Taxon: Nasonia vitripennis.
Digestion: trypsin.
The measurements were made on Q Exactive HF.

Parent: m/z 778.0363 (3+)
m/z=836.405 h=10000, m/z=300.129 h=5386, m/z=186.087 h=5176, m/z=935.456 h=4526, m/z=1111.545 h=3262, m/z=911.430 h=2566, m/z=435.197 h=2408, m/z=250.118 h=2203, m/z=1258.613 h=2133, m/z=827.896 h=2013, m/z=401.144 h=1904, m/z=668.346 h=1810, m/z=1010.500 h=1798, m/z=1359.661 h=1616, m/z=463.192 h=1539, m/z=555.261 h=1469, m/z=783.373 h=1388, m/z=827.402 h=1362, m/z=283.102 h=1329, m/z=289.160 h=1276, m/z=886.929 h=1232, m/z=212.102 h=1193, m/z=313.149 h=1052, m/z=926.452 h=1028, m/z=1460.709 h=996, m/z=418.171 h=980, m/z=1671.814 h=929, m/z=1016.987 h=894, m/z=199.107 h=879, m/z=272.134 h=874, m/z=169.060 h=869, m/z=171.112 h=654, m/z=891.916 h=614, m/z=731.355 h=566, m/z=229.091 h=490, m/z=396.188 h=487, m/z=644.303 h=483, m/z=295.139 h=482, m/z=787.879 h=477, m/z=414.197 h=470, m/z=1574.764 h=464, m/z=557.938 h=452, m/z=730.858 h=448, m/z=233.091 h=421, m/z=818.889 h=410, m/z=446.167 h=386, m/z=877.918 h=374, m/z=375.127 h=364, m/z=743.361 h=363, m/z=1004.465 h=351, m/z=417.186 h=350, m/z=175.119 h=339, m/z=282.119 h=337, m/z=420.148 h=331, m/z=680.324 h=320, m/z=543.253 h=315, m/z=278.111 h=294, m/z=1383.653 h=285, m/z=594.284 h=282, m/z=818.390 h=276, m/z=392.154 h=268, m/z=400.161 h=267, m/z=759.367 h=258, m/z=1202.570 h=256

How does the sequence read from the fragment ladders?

The precursor m/z of 778.0363 at charge 3+ translates to a neutral mass of 2331.087 Da.

Starting from water plus a proton (19.018), the y series reads from the C-terminus:
y1 175.119: +156.101 = R
y ion 289.160: +114.041 = perhaps N, or G + G
y ion 555.261: +266.101 = a mass that would fit E + H
y ion 668.346: +113.085 = L/I
y ion 783.373: +115.027 = D
y ion 911.430: +128.057 = Q
y ion 1010.500: +99.070 = V
y ion 1111.545: +101.045 = T
y ion 1258.613: +147.068 = F
y ion 1359.661: +101.048 = T
y ion 1460.709: +101.048 = T
y ion 1574.764: +114.055 = N
y ion 1671.814: +97.050 = P
Final y -> MH+: 660.28 = a gap that this step does not resolve

From the N-terminus, the b series, with one proton (1.007) as its origin:
b2 186.087: +185.080 = a mass that would fit A + N, or G + Q
b3 300.129: +114.042 = N
b4 463.192: +163.063 = Y

Joining the ladders at b 463.192 and y 1671.814: 198.10 = a mass that would fit P + T

Putting the steps together: {185.080}NY{198.10}PNTTFTVQDL{266.101}{114.041}R. This is not a full sequence. L = Leu or Ile.

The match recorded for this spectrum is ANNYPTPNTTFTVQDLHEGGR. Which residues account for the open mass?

- AN: calculated 185.080, observed 185.080
- PT: calculated 198.100, observed 198.10
- HE: calculated 266.102, observed 266.101
- GG: calculated 114.043, observed 114.041
Its calculated mass is 2331.088 Da, and the precursor gives 2331.087.

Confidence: very high
Fragment assignments:
836.41	y15(2+)
300.13	b3
186.09	b2
935.46	y17(2+)
1111.55	y10
911.43	y8
435.20	a4
250.12	internal-NY-28
1258.61	y11
827.90	y15-17(2+)
668.35	y6
1010.50	y9
1359.66	y12
463.19	b4
555.26	y5
783.37	y7
827.40	y15-18(2+)
283.10	b3-17
289.16	y3
886.93	y16(2+)
212.10	internal-PN
313.15	internal-TPN
926.45	y17-18(2+)
1460.71	y13
1671.81	y15
1016.99	y18(2+)
199.11	internal-PT
272.13	a3
169.06	b2-17
171.11	internal-PT-28
731.36	y13(2+) isotope
229.09	internal-NN
295.14	internal-TPN-18
787.88	y14(2+)
414.20	internal-TPNT
1574.76	y14
730.86	y13(2+)
446.17	b4-17
877.92	y16-18(2+)
175.12	y1
282.12	b3-18
278.11	internal-NY
392.15	internal-NNY